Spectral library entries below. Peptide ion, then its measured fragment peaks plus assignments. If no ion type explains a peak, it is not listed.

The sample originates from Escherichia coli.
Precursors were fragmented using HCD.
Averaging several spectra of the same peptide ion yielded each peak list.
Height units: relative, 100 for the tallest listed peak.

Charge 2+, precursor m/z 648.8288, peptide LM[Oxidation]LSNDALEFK
120.0813   37 <immonium F>
129.1023   20 <y(1)-H2O+>
130.0861   10 <y(1)-NH3+>
147.1135   19 <y(1)+>
185.1284   5 <internal AL>
197.1286   24 <b(2)-CH4SO+>
201.1243   6 <internal LS>
233.1318   14 <a(2)+>
261.1272   76 <b(2)+>
294.1816   28 <y(2)+>
374.2104   9 <b(3)+>
405.2137   16 <y(3)-H2O+>
423.2241   14 <y(3)+>
536.3049   8 <y(4)+>
607.3434   15 <y(5)+>
616.8292   24 <p-CH4SO++>
722.3712   14 <y(6)+>
723.3869   6 <y(6)+ M+1>
743.3464   5 <b(7)-H2O+>
836.4125   16 <y(7)+>
923.4452   63 <y(8)+>
1018.5204   6 <y(9)-H2O+>
1036.5316   100 <y(9)+>
1119.5526   6 <y(10)-CH4SO+>
Certainty: 0.99

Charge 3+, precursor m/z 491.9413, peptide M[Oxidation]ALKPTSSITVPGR
112.0873   16 <immonium R-NH3>
155.0823   14 <b(2)-CH4SO+>
158.0922   23 <y(1)-NH3+>
165.1006   19 <y(3)++>
175.1190   100 <y(1)+>
191.0855   11 <a(2)+>
219.0807   22 <b(2)+>
232.1420   9 <y(2)+>
312.1668   39 <y(3)-NH3+>
329.1933   90 <y(3)+>
332.1638   28 <b(3)+>
428.2612   29 <y(4)+>
460.2675   22 <b(4)+>
529.3103   88 <y(5)+>
642.3971   10 <y(6)+>
729.4316   8 <y(7)+>
832.4286   12 <b(8)+>
1014.5738   8 <y(10)+>
Certainty: 0.99

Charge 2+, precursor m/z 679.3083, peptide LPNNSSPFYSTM
104.0532   14 <immonium M>
120.0808   10 <immonium F>
136.0756   100 <immonium Y>
150.0583   52 <y(1)+>
183.1491   6 <a(2)+>
211.1439   5 <b(2)+>
233.0944   22 <y(2)-H2O+>
251.1056   44 <y(2)+>
320.1270   8 <y(3)-H2O+>
326.1456   12 <internal PNN>
408.1912   8 <internal PFY>
413.1770   7 <internal PNNS>
526.2618   4 <b(5)+>
595.2825   17 <b(6)-H2O+>
613.2934   17 <b(6)+>
829.4183   4 <a(8)+>
840.3893   7 <b(8)-NH3+>
857.4144   22 <b(8)+>
1089.4973   5 <b(10)-H2O+>
Certainty: 0.99